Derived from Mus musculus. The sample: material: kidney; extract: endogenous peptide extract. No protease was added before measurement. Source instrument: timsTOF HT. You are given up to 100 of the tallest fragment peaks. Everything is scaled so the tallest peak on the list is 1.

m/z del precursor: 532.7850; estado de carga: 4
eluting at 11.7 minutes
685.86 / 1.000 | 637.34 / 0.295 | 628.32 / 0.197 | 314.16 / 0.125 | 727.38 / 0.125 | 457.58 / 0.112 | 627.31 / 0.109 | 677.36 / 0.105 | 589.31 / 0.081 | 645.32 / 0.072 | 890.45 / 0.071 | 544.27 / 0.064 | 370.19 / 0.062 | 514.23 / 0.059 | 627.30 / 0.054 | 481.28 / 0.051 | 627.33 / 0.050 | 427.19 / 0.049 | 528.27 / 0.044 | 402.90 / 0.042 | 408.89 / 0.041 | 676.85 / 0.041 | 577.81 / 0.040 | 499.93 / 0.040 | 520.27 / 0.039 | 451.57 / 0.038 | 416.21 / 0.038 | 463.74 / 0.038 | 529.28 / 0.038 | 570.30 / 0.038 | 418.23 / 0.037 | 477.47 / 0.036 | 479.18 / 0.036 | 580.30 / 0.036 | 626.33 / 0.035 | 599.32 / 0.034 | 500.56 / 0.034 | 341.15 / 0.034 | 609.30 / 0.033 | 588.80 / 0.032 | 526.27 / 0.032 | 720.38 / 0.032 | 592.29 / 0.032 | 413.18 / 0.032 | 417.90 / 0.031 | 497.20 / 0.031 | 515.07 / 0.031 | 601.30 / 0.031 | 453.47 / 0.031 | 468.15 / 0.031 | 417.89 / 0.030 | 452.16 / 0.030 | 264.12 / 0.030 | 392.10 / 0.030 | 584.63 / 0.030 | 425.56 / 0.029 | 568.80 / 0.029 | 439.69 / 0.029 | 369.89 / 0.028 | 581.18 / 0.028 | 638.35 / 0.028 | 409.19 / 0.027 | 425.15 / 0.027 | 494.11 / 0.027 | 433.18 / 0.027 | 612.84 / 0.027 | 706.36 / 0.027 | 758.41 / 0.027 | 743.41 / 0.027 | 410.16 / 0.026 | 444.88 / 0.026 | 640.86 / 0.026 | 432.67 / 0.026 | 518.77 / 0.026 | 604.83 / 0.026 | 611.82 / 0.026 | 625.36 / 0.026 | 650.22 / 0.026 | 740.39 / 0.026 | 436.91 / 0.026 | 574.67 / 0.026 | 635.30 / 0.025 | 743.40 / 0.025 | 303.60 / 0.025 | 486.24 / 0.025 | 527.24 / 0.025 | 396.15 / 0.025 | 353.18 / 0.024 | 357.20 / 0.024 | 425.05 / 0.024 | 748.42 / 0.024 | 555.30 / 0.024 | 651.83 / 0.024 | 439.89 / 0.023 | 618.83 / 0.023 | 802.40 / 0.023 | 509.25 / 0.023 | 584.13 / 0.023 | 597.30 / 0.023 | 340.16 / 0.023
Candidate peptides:
* ISSQQTIPPSAKYGGRHTVT (prob. 0.90)
Mods: none
Chemical formula: C92H150N28O30
Matched intensity: 44%
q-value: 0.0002
Protein match: Isocitrate dehydrogenase [NAD] subunit gamma 1, mitochondrial (Idh3g, P70404)
Protein's organism: Mus musculus
Precursor neutral mass: 2127.111 Da
Residues the ladder does not order: I1-Q4, S10-K12, G14-T20
Peak annotations: 353.18 int PPSA, 416.21 b4, 457.58 y13^3+, 481.28 int PPSAK, 527.24 b5-NH3, 544.27 b5, 580.30 y11-NH3^2+, 588.80 y11^2+, 627.31 b6-H2O, 637.34 y12^2+, 645.32 b6, 676.85 y13-H2O^2+, 677.36 y13-NH3^2+, 685.86 y13^2+, 727.38 y7, 740.39 b7-H2O, 758.41 b7, 890.45 y8